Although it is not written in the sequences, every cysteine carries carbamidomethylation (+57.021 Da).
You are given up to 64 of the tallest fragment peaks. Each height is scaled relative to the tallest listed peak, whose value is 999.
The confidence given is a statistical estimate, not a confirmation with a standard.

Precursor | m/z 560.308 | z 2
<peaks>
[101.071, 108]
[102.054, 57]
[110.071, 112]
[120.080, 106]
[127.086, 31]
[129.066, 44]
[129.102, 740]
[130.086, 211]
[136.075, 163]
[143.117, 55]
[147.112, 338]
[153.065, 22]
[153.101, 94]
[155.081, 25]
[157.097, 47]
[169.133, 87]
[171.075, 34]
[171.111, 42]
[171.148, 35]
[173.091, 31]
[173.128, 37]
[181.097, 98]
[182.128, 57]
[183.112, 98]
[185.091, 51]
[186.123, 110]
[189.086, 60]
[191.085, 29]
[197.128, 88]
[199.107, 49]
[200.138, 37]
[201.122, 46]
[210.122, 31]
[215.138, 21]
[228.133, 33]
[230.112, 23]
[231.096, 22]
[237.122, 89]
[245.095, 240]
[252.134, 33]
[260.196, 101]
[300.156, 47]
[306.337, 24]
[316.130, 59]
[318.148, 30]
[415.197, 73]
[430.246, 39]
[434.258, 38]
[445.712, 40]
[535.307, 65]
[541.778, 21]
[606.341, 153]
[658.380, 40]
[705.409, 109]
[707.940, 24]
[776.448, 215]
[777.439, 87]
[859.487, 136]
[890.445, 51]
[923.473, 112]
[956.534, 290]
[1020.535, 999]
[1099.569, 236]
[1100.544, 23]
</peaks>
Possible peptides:
* VPM[Oxidation]AVATSSIK: confident, 99%
Calculated monoisotopic mass: 1118.6005 Da
Matched intensity: 58%
Bond coverage: 9 of 10
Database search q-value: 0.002
Source protein: Hydrolase (DASC09_017470, A0AAV5QHZ6)
Location: 112-122
Neutral mass: 1118.601 Da
Peak identities: y1-H2O at 129.102, y1-NH3 at 130.086, y1 at 147.112, a2 at 169.133, b2 at 197.128, y2 at 260.196, PM[Oxidation]A internal at 316.130, M[Oxidation]AV internal at 318.148, b4 at 415.197, y4 at 434.258, y5 at 535.307, y6 at 606.341, y7 at 705.409, y8 at 776.448, y9-CH4SO at 859.487, y9 at 923.473, y10-CH4SO at 956.534, y10 at 1020.535

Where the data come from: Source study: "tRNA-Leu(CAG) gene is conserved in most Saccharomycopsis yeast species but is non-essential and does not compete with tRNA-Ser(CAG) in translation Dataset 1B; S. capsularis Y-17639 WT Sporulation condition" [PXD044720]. Sample: Saccharomycopsis capsularis. Sample details: strain: Y-17639; genotype: wild type; material: cells; medium: YM agar; time: 24 days; condition: sporulation. The protein sample was treated with trypsin for digestion. The mass spectrometer was Q Exactive. The peak lists were processed by MaxQuant, which moves fragments of known charge to their 1+ m/z.